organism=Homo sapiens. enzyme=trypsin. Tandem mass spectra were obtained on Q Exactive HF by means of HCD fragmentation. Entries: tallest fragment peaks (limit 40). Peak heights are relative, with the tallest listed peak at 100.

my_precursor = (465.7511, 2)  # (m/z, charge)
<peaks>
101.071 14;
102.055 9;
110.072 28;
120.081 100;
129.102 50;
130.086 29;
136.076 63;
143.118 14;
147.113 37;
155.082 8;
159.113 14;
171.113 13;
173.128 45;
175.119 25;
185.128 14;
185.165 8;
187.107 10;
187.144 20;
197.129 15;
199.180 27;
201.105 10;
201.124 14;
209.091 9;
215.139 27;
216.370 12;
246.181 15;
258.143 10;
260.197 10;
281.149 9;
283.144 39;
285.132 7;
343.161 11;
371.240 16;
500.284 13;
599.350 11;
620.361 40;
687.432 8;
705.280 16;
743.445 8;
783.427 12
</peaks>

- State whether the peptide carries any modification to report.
  None.

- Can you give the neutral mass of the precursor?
  The neutral mass is 929.488 Da, from (m/z − 1.00728) × 2.

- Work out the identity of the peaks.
  147.113 y1, 260.197 y2, 620.361 y6, 783.427 y7, 129.102 y1-H2O, 130.086 y1-NH3, 283.144 a2, 120.081 imm. F, 136.076 imm. Y

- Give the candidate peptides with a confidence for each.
  FYSTTALK
Reliability: very high, 98%

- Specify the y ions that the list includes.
  y1, y2, y6 and y7.

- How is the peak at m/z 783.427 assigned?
  Ion: y7. m/z: 783.427. Corresponds to the last 7 residues (YSTTALK), charge 1+.

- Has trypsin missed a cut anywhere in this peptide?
  Zero missed sites.